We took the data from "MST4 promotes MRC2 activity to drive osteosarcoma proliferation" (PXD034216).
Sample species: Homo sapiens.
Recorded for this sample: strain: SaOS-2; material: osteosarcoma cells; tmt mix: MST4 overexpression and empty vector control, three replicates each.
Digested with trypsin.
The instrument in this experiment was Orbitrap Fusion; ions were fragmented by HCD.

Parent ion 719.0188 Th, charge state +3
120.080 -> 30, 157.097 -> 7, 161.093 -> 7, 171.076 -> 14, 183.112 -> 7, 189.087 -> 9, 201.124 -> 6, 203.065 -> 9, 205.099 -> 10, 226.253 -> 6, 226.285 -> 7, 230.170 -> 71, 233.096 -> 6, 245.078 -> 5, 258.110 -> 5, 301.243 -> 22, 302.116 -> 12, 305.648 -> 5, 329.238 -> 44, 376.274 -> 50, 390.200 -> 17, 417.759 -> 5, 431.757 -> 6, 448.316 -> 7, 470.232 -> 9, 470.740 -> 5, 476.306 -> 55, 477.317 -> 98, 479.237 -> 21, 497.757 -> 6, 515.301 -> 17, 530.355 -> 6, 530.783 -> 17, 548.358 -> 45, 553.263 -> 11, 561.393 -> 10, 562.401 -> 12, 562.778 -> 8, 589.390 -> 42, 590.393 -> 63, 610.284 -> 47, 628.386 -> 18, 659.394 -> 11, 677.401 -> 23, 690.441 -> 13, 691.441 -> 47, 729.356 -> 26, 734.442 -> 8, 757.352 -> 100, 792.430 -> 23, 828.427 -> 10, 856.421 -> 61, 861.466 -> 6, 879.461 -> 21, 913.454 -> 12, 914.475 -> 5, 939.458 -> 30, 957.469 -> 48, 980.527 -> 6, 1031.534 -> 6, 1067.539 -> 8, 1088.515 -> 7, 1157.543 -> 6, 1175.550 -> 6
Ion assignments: 376.274 is y1 +K[TMT6plex] | 548.358 is y3 +AT | 677.401 is y4 +E | 792.430 is y5 +D | 879.461 is y6 +S | 1067.539 is y8 +ST | 390.200 is b1 +[TMT6plex]-C[Carbamidomethyl] | 553.263 is b2 +Y | 610.284 is b3 +G | 757.352 is b4 +F | 856.421 is b5 +V | 957.469 is b6 +T | 1088.515 is b7 +M | 1175.550 is b8 +S | 659.394 is y4-H2O | 939.458 is b6-H2O | 729.356 is a4 | 828.427 is a5 | 161.093 is internal ST-CO | 171.076 is internal ST-H2O | 183.112 is internal VT-H2O | 189.087 is internal ST | 201.124 is internal VT | 203.065 is internal SD | 205.099 is internal TM-CO | 233.096 is internal TM | 245.078 is internal DE | 120.080 is F immonium | 230.170 is cleaved tag
Possible peptides:
#1 [TMT6plex]-C[Carbamidomethyl]YGFVTMSTSDEATK[TMT6plex] (99%)
Modified residues: a TMT 6/10/11-plex tag on the N-terminus, carbamidomethylation on C1 and a TMT 6/10/11-plex tag on K15
Formula: C87[13C]8H149N19[15N]2O31S2
Monoisotopic mass: 2154.0379 Da
Precursor error: -1.5 ppm
Intensity explained: 54%
Bonds covered: 13 of 14
Species: Homo sapiens
Stretches of unproven order: A13-T14